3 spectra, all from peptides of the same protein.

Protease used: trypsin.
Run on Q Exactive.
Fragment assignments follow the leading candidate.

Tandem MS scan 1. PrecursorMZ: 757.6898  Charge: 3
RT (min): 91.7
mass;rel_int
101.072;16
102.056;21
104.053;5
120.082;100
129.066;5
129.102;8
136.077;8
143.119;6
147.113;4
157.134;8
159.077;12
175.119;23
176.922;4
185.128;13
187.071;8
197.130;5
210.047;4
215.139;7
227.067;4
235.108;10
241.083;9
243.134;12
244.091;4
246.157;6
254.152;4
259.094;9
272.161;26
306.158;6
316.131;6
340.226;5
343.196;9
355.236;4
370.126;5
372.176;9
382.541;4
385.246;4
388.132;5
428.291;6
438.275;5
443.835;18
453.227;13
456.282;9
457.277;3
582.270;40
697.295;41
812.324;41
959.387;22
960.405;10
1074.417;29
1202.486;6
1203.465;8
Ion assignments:
175.119	y1
306.158	y2
453.227	y3
582.270	y4
697.295	y5
812.324	y6
959.387	y7
1074.417	y8
1202.486	y9
159.077	b2
272.161	b3
385.246	b4
456.282	b5
254.152	b3-H2O
438.275	b5-H2O
157.134	internal-LA-CO
185.128	internal-LA
215.139	internal-LE-CO
241.083	internal-EE-H2O
243.134	internal-LE
244.091	internal-QD
259.094	internal-EE
355.236	internal-GLLA
370.126	internal-EEE-H2O
372.176	internal-LEE
388.132	internal-EEE
101.072	Imm-Q
102.056	Imm-E
104.053	Imm-M
120.082	Imm-F
Proposed peptides:
1) TGLLALEEEIQDFDDEFMR [almost certain, 99%]

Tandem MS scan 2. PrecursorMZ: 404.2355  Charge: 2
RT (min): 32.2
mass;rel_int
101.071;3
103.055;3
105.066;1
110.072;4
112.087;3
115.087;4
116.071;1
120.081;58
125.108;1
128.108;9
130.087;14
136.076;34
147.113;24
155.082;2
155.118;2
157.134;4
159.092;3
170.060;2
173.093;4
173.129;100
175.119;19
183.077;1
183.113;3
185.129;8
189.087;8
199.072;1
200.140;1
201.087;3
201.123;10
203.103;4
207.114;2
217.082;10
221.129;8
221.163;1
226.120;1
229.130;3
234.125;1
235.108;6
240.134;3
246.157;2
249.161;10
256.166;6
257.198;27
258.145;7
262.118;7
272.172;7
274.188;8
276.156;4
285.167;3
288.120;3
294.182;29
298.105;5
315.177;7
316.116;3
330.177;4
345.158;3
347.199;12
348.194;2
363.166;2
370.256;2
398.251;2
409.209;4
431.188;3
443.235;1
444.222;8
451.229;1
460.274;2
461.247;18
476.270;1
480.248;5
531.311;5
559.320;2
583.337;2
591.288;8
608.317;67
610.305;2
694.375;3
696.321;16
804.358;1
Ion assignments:
147.113	y1
276.156	y2
347.199	y3
460.274	y4
531.311	y5
694.375	y6
348.194	b3
130.087	y1-NH3
258.145	y2-H2O
330.177	b3-H2O
249.161	a2
136.076	Imm-Y
Proposed peptides:
1) LYALAEK [almost certain, 99%]

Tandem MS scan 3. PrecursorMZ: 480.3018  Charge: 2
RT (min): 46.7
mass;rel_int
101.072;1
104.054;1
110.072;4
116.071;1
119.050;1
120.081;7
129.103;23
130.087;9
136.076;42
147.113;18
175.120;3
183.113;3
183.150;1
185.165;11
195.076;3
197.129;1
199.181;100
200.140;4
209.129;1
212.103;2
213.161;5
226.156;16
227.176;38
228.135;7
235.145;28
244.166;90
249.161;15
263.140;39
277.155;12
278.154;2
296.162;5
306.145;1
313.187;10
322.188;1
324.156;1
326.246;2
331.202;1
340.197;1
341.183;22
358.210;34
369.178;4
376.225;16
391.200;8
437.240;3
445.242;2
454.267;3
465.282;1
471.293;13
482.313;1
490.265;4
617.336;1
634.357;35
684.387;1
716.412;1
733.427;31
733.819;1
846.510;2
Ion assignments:
147.113	y1
244.166	y2
358.210	y3
471.293	y4
634.357	y5
733.427	y6
846.510	y7
227.176	b2
326.246	b3
129.103	y1-H2O
130.087	y1-NH3
226.156	y2-H2O
340.197	y3-H2O
341.183	y3-NH3
454.267	y4-NH3
617.336	y5-NH3
199.181	a2
185.165	internal-LV-CO
200.140	internal-LN-CO
212.103	internal-NP
213.161	internal-LV
228.135	internal-LN
235.145	internal-VY-CO
249.161	internal-YL-CO
263.140	internal-VY
277.155	internal-YL
376.225	internal-LVY
391.200	internal-YLN
490.265	internal-VYLN
136.076	Imm-Y
Proposed peptides:
1) LLVYLNPK [almost certain, 99%]

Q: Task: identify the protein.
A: Motility protein A (motA, Q56331, Treponema phagedenis).

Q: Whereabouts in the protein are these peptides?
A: LYALAEK (80-86), TGLLALEEEIQDFDDEFMR (90-108), LLVYLNPK (240-247).

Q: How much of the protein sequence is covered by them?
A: 34 of the 259 residues, or 13%.